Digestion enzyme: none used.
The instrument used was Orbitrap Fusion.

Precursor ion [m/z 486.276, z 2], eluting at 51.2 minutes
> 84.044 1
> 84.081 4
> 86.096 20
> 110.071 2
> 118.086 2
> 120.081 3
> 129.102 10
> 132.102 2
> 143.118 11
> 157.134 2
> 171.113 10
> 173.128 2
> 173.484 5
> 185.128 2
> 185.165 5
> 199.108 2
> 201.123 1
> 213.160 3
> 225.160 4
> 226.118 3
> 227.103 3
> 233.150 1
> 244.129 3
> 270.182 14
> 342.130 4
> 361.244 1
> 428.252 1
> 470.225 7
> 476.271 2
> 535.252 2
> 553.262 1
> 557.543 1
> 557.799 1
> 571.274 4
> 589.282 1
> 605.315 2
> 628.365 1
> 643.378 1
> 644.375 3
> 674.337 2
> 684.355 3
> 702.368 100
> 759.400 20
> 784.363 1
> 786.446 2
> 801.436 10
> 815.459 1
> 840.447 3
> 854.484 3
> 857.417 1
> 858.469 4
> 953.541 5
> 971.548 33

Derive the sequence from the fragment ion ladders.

The precursor's neutral mass is 970.537 Da, given m/z 486.276 and charge 2+.

y ladder as read from the C-terminus, with water plus a proton (19.018) as the base:
y1 132.102: +113.084 = L/I
y2 233.150: +101.048 = T
y3 361.244: +128.094 = K
y4 476.271: +115.027 = D
y5 605.315: +129.044 = E
y6 702.368: +97.053 = P
y7 801.436: +99.068 = V
Spacing between the final y ion and MH+: 170.11 = possibly A + V, or G + L/I (order not shown)

b-ion ladder, read starting at the N-terminus, from a single proton (1.007):
b2 171.113: +170.106 = possibly A + V, or G + L/I (order not shown)
b3 270.182: +99.069 = V
b(n) 840.447: +570.265 = an open gap
What is left from the last b ion to MH+ less water: 113.09 = L/I

Putting the steps together: {170.106}VPEDKTL. This is not a full sequence. L stands for leucine or isoleucine, which have the same mass.

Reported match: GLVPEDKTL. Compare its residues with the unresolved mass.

GL weighs 170.106, for the gap of 170.106.
Total: 970.534 Da calculated, 970.537 Da from the precursor.

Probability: 99%
Annotated peaks: 84.044: E-H2O immonium, 84.081: K-NH3 immonium, 86.096: L/I immonium, 132.102: y1, 143.118: a2, 171.113: b2, 185.165: LV-CO internal, 199.108: PE-CO internal, 213.160: LV internal, 227.103: PE internal, 233.150: y2, 244.129: DK internal, 270.182: b3, 342.130: PED internal, 361.244: y3, 470.225: PEDK internal, 476.271: y4, 571.274: PEDKT internal, 605.315: y5, 684.355: y6-H2O, 702.368: y6, 801.436: y7, 840.447: b8, 971.548: precursor